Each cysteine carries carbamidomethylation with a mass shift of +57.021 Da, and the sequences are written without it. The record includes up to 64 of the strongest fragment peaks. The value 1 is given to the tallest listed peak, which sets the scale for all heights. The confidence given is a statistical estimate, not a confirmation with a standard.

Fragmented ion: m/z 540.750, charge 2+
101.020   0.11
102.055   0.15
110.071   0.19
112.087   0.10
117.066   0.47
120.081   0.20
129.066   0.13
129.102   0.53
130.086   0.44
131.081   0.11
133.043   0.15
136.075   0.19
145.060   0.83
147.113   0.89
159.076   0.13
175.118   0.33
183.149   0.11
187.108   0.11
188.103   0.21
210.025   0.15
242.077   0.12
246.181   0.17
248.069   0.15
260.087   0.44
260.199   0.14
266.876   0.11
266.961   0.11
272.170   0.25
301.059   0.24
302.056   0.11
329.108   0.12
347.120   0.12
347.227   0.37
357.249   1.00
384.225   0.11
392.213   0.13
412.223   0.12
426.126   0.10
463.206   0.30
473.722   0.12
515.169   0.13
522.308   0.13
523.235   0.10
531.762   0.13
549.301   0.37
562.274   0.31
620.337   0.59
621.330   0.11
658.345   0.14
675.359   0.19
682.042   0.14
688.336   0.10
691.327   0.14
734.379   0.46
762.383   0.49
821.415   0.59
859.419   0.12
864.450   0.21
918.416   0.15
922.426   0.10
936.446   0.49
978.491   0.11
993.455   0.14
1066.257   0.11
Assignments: y1 +K = 147.113; y2 +V = 246.181; y3 +T = 347.227; y4 +W(ox) = 549.301; y5 +A = 620.337; y6 +N = 734.379; y7 +S = 821.415; y8 +D = 936.446; y9 +G = 993.455; b2 +SG = 145.060; b3 +D = 260.087; b4 +S = 347.120; y1-18 = 129.102; y1-17 = 130.086; y8-18 = 918.416; b3-18 = 242.077; b4-18 = 329.108; b6-17 = 515.169; a2 = 117.066
Putative IDs:
- SGDSNAW(ox)TVK	90%
Modified residues: oxidation on W7 | Elemental formula: C45H69N13O18 | Bonds covered: 9 of 9 | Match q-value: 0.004 | Observed mass: 1079.485 Da

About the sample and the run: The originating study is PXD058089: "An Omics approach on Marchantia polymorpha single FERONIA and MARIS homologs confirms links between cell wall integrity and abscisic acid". Material from Marchantia polymorpha was analysed. The sample: run type: fraction series; material: thallus with rhizoids; pooled conditions: Tak-1, Tak-2, Mpfer-1, Mpmri-1; extract: strong cation exchange fractionation; fraction: SCX fraction 5. The enzyme used for digestion was trypsin. Run on Q Exactive Plus, fragmented with HCD.